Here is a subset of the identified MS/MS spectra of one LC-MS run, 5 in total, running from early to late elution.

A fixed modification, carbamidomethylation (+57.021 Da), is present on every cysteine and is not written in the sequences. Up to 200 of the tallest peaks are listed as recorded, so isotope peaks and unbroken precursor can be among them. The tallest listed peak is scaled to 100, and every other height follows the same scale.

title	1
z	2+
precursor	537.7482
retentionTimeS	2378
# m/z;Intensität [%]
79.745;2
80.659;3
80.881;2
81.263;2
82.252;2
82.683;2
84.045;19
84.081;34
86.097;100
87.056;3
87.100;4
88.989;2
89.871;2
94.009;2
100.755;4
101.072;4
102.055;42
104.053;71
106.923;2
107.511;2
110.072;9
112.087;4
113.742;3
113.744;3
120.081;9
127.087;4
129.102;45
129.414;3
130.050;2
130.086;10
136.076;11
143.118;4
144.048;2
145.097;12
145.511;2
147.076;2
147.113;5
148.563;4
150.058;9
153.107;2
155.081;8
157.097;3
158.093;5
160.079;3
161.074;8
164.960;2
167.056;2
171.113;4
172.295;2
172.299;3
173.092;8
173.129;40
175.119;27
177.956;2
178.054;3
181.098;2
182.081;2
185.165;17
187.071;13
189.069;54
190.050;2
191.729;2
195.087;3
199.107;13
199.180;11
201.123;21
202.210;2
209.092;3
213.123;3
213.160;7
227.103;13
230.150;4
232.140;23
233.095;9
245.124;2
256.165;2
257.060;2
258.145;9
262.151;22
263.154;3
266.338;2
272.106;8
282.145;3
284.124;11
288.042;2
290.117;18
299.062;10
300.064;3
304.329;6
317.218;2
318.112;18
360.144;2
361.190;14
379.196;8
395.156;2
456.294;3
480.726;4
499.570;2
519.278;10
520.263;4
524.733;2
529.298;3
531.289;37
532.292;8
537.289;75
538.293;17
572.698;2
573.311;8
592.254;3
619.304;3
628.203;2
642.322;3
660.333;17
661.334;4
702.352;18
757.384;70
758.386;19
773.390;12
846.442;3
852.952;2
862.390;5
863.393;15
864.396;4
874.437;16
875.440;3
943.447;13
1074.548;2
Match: MGEPEGLEGR
P(correct): 99%
Close rivals: nothing close
Fragment matches: 175.12 -> y1; 232.14 -> y2; 531.29 -> y5; 660.33 -> y6; 757.38 -> y7; 379.20 -> y7²⁺; 943.45 -> y9; 189.07 -> b2; 318.11 -> b3; 158.09 -> y1-NH3; 642.32 -> y6-H2O; 161.07 -> a2; 290.12 -> a3; 143.12 -> internal-GL-CO; 171.11 -> internal-GL; 187.07 -> internal-GE; 199.11 -> internal-EP-CO; 209.09 -> internal-EP-H2O; 227.10 -> internal-EP; 284.12 -> internal-GEP; 84.05 -> Imm-E-H2O; 86.10 -> Imm-L/I; 102.06 -> Imm-E; 104.05 -> Imm-M; 112.09 -> Imm-R-NH3; 87.10 -> Imm-L/I 13C; 532.29 -> y5 13C; 661.33 -> y6 13C; 758.39 -> y7 13C

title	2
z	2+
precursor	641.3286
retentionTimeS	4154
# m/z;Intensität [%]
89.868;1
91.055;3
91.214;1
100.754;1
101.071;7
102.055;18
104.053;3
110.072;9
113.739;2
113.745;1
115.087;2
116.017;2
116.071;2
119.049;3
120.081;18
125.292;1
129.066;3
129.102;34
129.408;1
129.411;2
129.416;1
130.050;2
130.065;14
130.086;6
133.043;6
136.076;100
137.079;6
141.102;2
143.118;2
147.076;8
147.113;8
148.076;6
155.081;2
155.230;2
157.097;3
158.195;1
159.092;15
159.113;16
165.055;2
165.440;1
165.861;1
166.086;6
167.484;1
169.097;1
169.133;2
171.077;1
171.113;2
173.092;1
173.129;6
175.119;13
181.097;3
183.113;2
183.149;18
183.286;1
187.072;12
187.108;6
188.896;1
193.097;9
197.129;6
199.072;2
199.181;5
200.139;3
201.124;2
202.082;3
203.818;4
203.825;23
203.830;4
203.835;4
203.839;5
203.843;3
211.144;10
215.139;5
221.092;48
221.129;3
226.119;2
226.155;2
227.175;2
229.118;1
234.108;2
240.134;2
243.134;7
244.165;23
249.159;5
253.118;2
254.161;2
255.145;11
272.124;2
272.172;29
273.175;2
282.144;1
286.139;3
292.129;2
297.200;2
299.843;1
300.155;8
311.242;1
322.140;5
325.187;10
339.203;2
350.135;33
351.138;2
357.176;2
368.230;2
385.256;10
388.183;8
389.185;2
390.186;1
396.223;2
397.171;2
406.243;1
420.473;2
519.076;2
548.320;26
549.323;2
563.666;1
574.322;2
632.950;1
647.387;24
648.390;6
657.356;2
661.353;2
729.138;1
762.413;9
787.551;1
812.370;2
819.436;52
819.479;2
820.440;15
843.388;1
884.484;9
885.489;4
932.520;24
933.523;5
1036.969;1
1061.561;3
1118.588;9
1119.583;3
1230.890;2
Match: YGELGDVYIPR
P(correct): 99%
Close rivals: nothing close
Fragment matches: 175.12 -> y1; 272.17 -> y2; 385.26 -> y3; 548.32 -> y4; 647.39 -> y5; 762.41 -> y6; 819.44 -> y7; 932.52 -> y8; 1061.56 -> y9; 1118.59 -> y10; 221.09 -> b2; 350.14 -> b3; 254.16 -> y2-H2O; 255.15 -> y2-NH3; 368.23 -> y3-NH3; 193.10 -> a2; 322.14 -> a3; 143.12 -> internal-LG-CO; 171.11 -> internal-LG; 183.15 -> internal-IP-CO; 187.07 -> internal-GE; 211.14 -> internal-IP; 215.14 -> internal-EL-CO; 243.13 -> internal-EL; 272.12 -> internal-GDV; 282.14 -> internal-GEL-H2O; 286.14 -> internal-LGD; 300.16 -> internal-GEL; 357.18 -> internal-GELG; 102.06 -> Imm-E; 136.08 -> Imm-Y; 137.08 -> Imm-Y 13C; 273.18 -> y2 13C; 351.14 -> b3 13C; 549.32 -> y4 13C; 648.39 -> y5 13C; 820.44 -> y7 13C; 933.52 -> y8 13C; 1119.58 -> y10 13C

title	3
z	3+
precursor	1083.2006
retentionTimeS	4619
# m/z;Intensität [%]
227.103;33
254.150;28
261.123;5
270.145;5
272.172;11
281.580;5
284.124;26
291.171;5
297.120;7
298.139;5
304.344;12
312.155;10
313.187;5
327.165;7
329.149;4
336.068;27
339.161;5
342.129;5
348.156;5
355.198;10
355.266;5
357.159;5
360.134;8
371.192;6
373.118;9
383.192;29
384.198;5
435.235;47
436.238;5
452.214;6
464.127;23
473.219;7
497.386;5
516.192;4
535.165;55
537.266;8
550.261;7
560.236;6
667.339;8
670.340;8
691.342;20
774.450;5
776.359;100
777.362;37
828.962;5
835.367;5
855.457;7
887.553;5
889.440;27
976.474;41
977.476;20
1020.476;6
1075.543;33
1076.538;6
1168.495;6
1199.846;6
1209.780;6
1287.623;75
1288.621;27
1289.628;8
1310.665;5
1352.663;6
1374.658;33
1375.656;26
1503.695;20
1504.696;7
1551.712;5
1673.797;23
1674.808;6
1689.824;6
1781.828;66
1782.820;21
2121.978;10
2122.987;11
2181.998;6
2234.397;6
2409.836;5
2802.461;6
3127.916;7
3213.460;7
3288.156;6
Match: VTAPEGVSTVGKPYGMGLESPDVSLPEDYPR
P(correct): 90%
Close rivals: nothing close
Fragment matches: 272.17 -> y2; 435.24 -> y3; 550.26 -> y4; 776.36 -> y6; 889.44 -> y7; 976.47 -> y8; 1075.54 -> y9; 1287.62 -> y11; 1374.66 -> y12; 1503.70 -> y13; 1673.80 -> y15; 2121.98 -> y19; 254.15 -> b3-H2O; 537.27 -> b6-H2O; 227.10 -> internal-PE; 261.12 -> internal-PY; 270.15 -> internal-TAP; 284.12 -> internal-PEG; 298.14 -> internal-APE; 312.16 -> internal-PDV; 342.13 -> internal-PED; 383.19 -> internal-PEGV; 384.20 -> internal-PEGV 13C; 436.24 -> y3 13C; 777.36 -> y6 13C; 977.48 -> y8 13C; 1076.54 -> y9 13C; 1288.62 -> y11 13C; 1289.63 -> y11 13C2; 1375.66 -> y12 13C; 1504.70 -> y13 13C; 1674.81 -> y15 13C; 2122.99 -> y19 13C

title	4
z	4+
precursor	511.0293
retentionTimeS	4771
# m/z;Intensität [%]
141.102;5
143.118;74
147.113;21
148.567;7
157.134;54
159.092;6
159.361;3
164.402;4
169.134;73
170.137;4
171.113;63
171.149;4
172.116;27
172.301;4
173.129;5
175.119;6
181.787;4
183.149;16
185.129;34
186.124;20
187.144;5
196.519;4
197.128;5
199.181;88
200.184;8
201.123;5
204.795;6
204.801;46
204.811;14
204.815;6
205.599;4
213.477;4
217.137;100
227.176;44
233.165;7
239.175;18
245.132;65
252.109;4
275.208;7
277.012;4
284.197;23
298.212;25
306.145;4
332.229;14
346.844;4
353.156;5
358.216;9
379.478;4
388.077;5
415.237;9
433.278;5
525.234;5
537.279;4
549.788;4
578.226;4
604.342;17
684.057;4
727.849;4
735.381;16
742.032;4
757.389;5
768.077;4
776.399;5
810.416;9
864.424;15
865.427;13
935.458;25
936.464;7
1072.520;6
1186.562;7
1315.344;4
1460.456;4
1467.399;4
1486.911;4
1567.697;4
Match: VAILMLLTNHAEMGNTGKK
P(correct): 99%
Close rivals: nothing close
Fragment matches: 147.11 -> y1; 275.21 -> y2; 332.23 -> y3; 433.28 -> y4; 604.34 -> y6; 735.38 -> y7; 864.42 -> y8; 935.46 -> y9; 1072.52 -> y10; 1186.56 -> y11; 757.39 -> y14²⁺; 171.11 -> b2; 284.20 -> b3; 143.12 -> a2; 298.21 -> internal-AIL; 353.16 -> internal-TNH; 358.22 -> internal-ILM; 865.43 -> y8 13C; 936.46 -> y9 13C

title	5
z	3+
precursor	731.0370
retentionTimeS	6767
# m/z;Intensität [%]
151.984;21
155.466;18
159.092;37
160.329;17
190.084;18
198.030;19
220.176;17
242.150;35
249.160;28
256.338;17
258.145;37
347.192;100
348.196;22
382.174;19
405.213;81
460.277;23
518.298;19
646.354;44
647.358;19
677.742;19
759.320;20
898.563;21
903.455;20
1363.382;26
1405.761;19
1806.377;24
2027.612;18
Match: LYQLQGEIDDLEQWIAEK
P(correct): 90%
Close rivals: nothing close
Fragment matches: 347.19 -> y3; 460.28 -> y4; 903.46 -> y7; 405.21 -> b3; 518.30 -> b4; 646.35 -> b5; 258.15 -> y2-H2O; 249.16 -> a2; 242.15 -> internal-QL; 159.09 -> Imm-W; 348.20 -> y3 13C; 647.36 -> b5 13C

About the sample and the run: Cleavage enzyme: trypsin. Source instrument: Q Exactive.